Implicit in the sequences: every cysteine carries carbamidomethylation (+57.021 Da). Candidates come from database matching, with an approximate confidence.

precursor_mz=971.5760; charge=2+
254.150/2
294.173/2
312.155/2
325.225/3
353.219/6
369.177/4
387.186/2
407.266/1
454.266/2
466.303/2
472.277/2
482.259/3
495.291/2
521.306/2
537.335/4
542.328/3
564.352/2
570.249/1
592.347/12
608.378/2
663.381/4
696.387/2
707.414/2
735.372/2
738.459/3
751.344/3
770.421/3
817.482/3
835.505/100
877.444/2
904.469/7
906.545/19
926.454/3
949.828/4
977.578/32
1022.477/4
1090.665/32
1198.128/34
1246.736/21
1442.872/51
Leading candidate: ESLGLPVGVIAAPPVLGGAPK
ID confidence: 0.90
Mods: none; Chemical formula: C90H152N22O25; Monoisotopic mass: 1941.1299 Da; Backbone bonds with an ion: 9 of 20; Protein: C3H1-type domain-containing protein (BN1205_004550, B6KGY9); Protein positions: 1758-1778; Measured neutral mass: 1941.137 Da
Fragment assignments:
254.150/2 internal PVG
294.173/2 n/a
312.155/2 b3-H2O
325.225/3 n/a
353.219/6 internal PVGV
369.177/4 b4-H2O
387.186/2 b4
407.266/1 internal PPVL
454.266/2 n/a
466.303/2 internal PVGVI
472.277/2 n/a
482.259/3 b5-H2O
495.291/2 internal PVLGGA
521.306/2 internal PPVLGG
537.335/4 internal PVGVIA
542.328/3 y6
564.352/2 n/a
570.249/1 n/a
592.347/12 n/a
608.378/2 n/a
663.381/4 n/a
696.387/2 b7
707.414/2 n/a
735.372/2 n/a
738.459/3 y8
751.344/3 n/a
770.421/3 n/a
817.482/3 n/a
835.505/100 y9
877.444/2 n/a
904.469/7 n/a
906.545/19 y10
926.454/3 n/a
949.828/4 n/a
977.578/32 y11
1022.477/4 n/a
1090.665/32 y12
1198.128/34 n/a
1246.736/21 y14
1442.872/51 y16

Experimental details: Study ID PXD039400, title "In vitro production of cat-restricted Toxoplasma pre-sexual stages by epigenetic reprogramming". Species listed for the study: Homo sapiens and Toxoplasma gondii RH. Sample conditions: strain: RH AP2XII-1 mAID / AP2XI-2 mAID; material: infected human foreskin fibroblast cells; genotype: AP2XII-1 and AP2XI-2 conditional double knockdown (auxin-inducible degron); treatment: indole-3-acetic acid (AP2 depletion); time: 48 h; medium: DMEM with 10% fetal bovine serum. Proteins were proteolysed with trypsin. The instrument used was Q Exactive HF.